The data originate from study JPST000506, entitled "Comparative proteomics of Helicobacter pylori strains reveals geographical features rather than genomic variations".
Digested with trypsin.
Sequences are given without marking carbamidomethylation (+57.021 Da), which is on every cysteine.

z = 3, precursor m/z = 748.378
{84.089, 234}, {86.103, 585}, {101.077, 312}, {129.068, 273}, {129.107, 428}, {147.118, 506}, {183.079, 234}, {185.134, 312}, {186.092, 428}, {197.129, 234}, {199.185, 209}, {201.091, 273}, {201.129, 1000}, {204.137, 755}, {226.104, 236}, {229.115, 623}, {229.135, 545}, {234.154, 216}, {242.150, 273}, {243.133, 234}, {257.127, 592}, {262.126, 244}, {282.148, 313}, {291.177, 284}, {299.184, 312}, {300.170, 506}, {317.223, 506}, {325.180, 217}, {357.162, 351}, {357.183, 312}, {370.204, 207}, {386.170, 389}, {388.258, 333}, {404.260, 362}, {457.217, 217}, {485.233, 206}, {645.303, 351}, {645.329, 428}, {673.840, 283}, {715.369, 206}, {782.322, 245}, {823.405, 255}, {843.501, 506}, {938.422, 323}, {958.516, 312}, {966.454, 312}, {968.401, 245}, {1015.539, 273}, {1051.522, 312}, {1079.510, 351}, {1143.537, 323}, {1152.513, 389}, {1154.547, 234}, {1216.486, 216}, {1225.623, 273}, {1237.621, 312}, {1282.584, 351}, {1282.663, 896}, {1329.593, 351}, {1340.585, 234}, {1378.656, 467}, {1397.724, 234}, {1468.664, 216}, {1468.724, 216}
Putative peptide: VEAGQIIADGPSM[Oxidation]DRGELALGK
Reliability: 99%
Modified residues: oxidation on M13 | Formula: C94H159N27O34S | Monoisotopic mass: 2242.1263 Da | Bond coverage: 14 of 21 | Protein's organism: Helicobacter pylori | Precursor neutral mass: 2242.112 Da | Residues whose order the peaks leave open: A3-G4, I7-D9, S12-M13, R15-L18
Ion assignments:
ion	m/z
y1	147.118
a2	201.129
y2	204.137
b2	229.115
internal ALG	242.150
internal AGQ	257.127
b3-H2O	282.148
y3	317.223
b4	357.183
internal AGQI	370.204
internal EAGQ	386.170
y4	388.258
b5	485.233
y12++	645.329
y13++	673.840
y21+++	715.369
y16++	823.405
y8	843.501
y9	958.516
b11	1051.522
y13-CH4SO	1282.663
y15-CH4SO	1468.724